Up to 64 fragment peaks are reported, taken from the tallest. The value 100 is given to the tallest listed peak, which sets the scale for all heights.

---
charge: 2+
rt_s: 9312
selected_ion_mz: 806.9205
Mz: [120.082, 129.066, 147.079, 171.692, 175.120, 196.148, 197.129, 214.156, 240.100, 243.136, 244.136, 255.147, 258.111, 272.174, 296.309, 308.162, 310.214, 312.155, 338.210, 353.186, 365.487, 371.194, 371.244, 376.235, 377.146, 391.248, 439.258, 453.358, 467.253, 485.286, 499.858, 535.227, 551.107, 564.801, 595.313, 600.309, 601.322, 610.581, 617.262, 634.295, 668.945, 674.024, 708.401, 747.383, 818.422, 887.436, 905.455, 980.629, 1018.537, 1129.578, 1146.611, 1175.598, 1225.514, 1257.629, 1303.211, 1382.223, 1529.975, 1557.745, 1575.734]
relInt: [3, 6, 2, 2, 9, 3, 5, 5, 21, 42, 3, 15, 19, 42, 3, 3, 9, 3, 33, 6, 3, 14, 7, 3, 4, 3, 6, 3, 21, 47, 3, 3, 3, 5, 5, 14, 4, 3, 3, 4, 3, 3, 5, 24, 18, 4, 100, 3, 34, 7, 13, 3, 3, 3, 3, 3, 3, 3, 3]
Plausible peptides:
1. ELLE(-h2o)QISAFDNVPR, probability 85%
Molecular formula: C72H113N19O23; Monoisotopic mass: 1611.8257 Da; Precursor error: +0.5 ppm; Matched intensity: 76%; Protein: Cell growth-regulating nucleolar protein (LYAR, Q9NX58); Neutral mass: 1611.826 Da; Order not fixed by the main ion series: E1-L2
Explained peaks: F immonium (120.082), y1 (175.120), int(VP) (197.129), int(E(-h2o)Q) (240.100), b2 (243.136), y2-NH3 (255.147), y2 (272.174), b3-H2O (338.210), int(LE(-h2o)Q) (353.186), y3 (371.244), int(FDN) (377.146), a4 (439.258), b4 (467.253), y4 (485.286), y10-H2O++ (564.801), b5 (595.313), y5 (600.309), b6 (708.401), y6 (747.383), y7 (818.422), y8-H2O (887.436), y8 (905.455), y9 (1018.537), y10-NH3 (1129.578), y11 (1257.629)

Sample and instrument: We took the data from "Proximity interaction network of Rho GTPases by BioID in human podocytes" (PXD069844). The analysed material came from Homo sapiens. The sample: material: immortalized podocytes, streptavidin pulldown; treatment: BioID bait Cdc42; genotype: nucleotide-free mutant. Cleavage enzyme: trypsin. Source instrument: Orbitrap Fusion.